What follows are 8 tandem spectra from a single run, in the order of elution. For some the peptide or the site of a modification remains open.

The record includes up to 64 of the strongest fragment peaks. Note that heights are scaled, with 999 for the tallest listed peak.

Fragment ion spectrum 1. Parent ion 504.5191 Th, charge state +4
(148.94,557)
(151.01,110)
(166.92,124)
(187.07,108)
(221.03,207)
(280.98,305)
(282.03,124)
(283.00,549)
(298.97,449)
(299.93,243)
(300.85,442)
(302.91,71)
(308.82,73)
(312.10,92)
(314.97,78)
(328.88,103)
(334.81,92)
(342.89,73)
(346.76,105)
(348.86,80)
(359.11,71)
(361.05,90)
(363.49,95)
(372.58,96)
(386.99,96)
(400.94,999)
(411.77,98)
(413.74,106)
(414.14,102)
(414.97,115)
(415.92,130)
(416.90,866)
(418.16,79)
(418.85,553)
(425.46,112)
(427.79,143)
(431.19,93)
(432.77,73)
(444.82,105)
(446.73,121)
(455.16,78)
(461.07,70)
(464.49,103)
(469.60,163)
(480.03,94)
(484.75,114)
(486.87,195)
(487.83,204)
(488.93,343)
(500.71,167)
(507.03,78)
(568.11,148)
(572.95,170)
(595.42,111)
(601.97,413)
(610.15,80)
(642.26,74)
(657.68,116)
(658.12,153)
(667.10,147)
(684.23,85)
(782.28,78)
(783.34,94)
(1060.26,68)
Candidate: no peptide assigned

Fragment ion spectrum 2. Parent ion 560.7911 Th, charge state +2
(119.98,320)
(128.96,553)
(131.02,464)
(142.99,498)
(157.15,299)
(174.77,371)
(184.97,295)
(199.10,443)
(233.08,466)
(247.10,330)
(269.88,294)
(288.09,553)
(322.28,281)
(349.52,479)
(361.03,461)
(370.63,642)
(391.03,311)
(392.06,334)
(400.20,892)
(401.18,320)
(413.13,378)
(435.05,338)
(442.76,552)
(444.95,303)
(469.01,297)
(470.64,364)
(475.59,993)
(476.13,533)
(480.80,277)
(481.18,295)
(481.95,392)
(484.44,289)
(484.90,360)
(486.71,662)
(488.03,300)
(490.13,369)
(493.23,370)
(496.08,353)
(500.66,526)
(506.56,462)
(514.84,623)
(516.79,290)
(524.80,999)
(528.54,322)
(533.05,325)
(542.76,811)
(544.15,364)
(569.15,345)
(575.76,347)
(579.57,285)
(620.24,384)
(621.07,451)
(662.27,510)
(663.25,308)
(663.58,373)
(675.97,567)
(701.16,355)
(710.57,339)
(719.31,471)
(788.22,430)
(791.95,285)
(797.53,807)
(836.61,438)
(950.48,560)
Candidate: unassigned

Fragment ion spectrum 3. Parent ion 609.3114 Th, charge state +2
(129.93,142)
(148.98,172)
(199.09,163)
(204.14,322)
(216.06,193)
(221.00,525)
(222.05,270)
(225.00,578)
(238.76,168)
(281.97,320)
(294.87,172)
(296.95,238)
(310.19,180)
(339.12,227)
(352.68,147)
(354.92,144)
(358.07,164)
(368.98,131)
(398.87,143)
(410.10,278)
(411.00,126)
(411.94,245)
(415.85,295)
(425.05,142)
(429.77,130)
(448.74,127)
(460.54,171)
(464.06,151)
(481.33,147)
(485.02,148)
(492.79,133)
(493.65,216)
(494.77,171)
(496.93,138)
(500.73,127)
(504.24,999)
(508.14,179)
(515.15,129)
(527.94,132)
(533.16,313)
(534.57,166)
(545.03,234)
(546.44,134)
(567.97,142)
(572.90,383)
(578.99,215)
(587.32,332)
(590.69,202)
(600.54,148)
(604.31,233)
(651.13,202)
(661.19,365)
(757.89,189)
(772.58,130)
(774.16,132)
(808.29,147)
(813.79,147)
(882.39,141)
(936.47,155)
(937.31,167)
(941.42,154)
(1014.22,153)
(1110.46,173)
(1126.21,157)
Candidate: unknown

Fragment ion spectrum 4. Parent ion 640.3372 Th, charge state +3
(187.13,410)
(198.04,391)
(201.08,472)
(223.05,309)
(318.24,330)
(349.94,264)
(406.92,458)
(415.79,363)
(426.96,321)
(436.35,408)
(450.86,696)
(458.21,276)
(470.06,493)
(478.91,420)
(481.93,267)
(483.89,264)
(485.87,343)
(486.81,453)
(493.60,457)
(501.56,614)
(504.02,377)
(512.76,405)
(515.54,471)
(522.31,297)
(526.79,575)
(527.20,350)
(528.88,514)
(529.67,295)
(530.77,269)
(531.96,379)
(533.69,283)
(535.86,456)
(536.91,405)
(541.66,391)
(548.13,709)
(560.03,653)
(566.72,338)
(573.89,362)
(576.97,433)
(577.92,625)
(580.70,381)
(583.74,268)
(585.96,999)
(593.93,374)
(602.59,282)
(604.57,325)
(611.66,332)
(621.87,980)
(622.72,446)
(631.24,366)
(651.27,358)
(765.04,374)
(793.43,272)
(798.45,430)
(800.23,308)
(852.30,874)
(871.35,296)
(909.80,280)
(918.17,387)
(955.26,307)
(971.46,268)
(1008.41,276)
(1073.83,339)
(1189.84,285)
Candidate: not identified

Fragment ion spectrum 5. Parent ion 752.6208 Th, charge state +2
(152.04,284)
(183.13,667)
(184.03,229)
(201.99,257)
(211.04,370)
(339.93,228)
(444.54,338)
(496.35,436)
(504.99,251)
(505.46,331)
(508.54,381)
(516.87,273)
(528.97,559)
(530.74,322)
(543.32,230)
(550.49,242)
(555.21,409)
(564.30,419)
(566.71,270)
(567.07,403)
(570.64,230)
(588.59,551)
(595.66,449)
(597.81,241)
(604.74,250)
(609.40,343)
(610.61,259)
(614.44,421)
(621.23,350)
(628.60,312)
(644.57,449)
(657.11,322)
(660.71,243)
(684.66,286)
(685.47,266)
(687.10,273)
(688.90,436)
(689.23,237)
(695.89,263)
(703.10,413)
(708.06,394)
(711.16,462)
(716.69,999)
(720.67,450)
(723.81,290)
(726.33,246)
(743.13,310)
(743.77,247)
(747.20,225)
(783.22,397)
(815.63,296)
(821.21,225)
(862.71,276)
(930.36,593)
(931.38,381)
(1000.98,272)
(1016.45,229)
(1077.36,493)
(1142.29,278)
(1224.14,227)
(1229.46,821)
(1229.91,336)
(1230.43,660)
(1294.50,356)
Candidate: unidentified

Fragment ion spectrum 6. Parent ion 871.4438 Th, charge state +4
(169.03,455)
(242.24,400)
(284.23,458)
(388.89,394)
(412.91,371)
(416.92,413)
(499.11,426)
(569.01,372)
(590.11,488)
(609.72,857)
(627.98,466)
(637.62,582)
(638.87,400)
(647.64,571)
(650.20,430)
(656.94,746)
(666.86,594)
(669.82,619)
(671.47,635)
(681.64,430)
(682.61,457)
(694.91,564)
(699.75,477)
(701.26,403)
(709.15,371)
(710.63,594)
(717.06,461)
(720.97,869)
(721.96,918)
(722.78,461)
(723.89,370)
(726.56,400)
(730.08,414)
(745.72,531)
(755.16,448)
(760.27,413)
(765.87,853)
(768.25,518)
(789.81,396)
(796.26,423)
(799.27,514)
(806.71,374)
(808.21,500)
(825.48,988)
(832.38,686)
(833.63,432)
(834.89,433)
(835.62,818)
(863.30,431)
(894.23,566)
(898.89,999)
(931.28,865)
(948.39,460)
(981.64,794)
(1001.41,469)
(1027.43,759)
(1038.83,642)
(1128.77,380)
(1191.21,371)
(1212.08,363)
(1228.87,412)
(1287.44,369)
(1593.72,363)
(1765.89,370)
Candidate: none found

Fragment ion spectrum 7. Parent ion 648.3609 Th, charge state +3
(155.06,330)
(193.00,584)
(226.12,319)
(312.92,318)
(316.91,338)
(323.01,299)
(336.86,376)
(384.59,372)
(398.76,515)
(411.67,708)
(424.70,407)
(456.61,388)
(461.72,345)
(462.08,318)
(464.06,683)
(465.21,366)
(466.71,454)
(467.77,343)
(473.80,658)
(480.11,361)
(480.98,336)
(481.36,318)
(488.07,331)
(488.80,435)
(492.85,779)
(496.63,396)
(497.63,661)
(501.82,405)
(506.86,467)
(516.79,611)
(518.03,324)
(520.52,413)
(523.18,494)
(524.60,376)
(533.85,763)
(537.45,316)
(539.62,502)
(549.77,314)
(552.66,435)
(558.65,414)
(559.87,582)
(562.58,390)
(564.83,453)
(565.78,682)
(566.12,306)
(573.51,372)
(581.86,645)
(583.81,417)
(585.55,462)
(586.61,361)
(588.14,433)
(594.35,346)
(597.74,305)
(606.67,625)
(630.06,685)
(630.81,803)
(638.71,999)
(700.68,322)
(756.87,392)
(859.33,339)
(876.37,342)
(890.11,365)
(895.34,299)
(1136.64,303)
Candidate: unassigned

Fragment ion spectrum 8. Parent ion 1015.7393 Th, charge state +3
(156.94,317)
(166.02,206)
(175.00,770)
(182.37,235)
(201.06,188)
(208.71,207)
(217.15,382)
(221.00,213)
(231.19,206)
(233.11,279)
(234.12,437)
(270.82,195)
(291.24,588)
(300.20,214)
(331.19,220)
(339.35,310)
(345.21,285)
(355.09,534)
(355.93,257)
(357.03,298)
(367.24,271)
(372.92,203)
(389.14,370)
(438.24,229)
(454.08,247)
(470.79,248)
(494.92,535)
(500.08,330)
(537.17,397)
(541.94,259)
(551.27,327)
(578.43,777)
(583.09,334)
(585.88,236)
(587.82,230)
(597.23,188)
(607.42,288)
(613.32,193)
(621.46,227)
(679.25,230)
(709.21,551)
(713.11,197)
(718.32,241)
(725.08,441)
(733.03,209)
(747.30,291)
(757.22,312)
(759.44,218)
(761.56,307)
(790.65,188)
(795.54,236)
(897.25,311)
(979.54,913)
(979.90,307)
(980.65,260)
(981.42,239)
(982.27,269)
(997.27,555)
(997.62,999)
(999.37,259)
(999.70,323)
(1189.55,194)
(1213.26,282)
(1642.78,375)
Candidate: no peptide assigned

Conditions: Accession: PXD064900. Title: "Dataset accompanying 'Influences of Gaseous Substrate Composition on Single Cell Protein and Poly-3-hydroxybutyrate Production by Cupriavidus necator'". In terms of species, the sample is from Cupriavidus necator H16. Cupriavidus necator was grown in bioreactors on different H2:CO2 gas ratios (1:1, 3:1, 8:1) to study single cell protein and PHB production. Cell pellets were sampled on days 0, 1 and 7 for label-free proteomics to compare protein expression across gas ratios and time. Cell lysis and trypsin digestion by pressure cycling; nanoLC 240 min on Ultimate 3000 with Orbitrap Fusion Lumos, data-dependent OT-IT acquisition; label-free quantification in Proteome Discoverer. Sample details: strain: H16 (ATCC 17699); material: cell pellet; medium: defined minimal medium DSM 55 modified. Enzyme: trypsin. Instrument: Orbitrap Fusion Lumos. Fragments were measured at unit resolution, so match them within 0.5 m/z.